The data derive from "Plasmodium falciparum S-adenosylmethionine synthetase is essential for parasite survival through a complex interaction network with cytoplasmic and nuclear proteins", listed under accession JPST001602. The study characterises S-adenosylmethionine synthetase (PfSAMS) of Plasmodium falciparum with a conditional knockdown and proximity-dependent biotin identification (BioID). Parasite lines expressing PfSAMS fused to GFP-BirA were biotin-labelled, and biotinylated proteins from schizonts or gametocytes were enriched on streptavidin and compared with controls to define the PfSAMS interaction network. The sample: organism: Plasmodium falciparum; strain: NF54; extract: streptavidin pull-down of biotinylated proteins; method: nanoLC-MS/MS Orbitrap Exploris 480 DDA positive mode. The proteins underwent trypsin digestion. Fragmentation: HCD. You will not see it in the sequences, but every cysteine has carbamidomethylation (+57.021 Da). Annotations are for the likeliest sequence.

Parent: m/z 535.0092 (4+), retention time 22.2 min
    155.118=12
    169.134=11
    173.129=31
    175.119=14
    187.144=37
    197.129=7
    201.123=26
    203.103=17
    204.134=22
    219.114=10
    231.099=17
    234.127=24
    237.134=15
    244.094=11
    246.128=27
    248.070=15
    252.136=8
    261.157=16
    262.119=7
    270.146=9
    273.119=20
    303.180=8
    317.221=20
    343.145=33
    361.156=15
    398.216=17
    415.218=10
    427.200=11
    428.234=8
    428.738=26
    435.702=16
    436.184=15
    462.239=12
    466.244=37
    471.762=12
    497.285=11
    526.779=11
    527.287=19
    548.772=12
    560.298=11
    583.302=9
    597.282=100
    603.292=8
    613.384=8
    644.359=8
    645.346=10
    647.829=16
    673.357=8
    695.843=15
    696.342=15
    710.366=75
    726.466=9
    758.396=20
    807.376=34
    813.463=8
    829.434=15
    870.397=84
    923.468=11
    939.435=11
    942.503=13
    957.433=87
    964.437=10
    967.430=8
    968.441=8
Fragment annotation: y2 261.157 | y3 398.216 | y4 497.285 | y5 644.359 | y6 758.396 | y7 829.434 | y7 2+ 415.218 | y8 942.503 | y8 2+ 471.762 | b15 2+ 870.397 | y9-NH3 2+ 527.287
Likeliest peptide: NSEHVQENEQLANFVHNK
Confidence: 0.90
PTMs: none
Chemical formula: C90H137N29O32
Theoretical neutral mass: 2135.9984 Da
Share of listed intensity explained: 18%
Cleavages seen: 7 of 17
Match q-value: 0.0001
Order not shown by the fragments: N1-Q10, N17-K18